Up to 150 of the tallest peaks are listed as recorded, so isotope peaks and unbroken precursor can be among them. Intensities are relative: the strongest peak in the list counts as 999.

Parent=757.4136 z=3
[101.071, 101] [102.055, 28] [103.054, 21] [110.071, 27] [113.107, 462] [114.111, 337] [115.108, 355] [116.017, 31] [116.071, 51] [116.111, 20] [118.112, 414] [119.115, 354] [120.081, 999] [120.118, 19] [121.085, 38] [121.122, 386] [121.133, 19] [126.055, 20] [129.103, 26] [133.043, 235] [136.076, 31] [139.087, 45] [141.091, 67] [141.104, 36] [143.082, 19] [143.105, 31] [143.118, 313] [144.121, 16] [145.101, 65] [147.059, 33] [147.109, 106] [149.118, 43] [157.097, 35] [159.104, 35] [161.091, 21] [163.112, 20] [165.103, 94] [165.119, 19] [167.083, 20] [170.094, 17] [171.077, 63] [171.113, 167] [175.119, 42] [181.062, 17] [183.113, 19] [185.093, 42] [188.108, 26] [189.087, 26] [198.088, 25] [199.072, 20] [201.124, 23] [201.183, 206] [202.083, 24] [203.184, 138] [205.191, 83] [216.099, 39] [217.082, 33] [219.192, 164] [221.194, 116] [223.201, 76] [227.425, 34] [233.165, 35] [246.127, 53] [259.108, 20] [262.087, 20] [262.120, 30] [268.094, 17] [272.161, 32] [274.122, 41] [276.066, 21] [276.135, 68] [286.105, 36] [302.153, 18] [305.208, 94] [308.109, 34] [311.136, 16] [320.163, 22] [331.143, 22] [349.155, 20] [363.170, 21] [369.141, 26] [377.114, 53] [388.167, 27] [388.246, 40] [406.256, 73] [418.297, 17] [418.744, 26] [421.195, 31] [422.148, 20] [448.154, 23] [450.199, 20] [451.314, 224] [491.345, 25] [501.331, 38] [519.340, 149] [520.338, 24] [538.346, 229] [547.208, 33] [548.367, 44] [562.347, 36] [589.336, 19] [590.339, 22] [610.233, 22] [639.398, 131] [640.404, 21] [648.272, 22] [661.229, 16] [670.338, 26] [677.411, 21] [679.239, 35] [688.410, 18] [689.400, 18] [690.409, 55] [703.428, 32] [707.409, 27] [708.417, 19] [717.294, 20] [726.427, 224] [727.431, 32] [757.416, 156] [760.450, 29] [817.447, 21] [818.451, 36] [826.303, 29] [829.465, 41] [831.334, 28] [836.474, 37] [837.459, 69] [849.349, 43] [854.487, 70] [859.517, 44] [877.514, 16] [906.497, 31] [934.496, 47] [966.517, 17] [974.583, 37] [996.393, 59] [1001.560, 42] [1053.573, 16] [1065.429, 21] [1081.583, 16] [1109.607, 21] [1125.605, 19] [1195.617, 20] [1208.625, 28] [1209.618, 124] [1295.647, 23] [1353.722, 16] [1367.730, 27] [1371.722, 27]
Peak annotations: y2 +K(+304.21)P = 548.367, y3 +E = 677.411, y5 +SI = 877.514, y6 +P = 974.583, b1 +(+304.21)-T = 406.256, b2 +L = 519.340, b4 +PS = 703.428, b5 +G = 760.450, b6 +C(+71.04) = 934.496, b8 +FN = 1195.617, y5-H2O = 859.517, b2-H2O = 501.331, a2 = 491.345, a6 = 906.497, prec+++ = 757.416, imm(E) = 102.055, tag reporter = 113.107, tag reporter = 114.111, tag reporter = 115.108, tag reporter = 116.111, tag reporter = 118.112, tag reporter = 119.115, tag reporter = 120.118, tag reporter = 121.122
Peptide: (+304.21)-TLPSGC(+71.04)FNTPSIEK(+304.21)P
Estimated confidence: about even

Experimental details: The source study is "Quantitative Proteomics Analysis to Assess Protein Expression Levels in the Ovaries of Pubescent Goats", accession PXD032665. This sample is of Capra hircus origin. Conditions of this sample: strain: Anhui white goat; material: ovary; itraq mix: prepubertal and pubertal ovaries. Protease used: trypsin. Spectrometer: Q Exactive HF.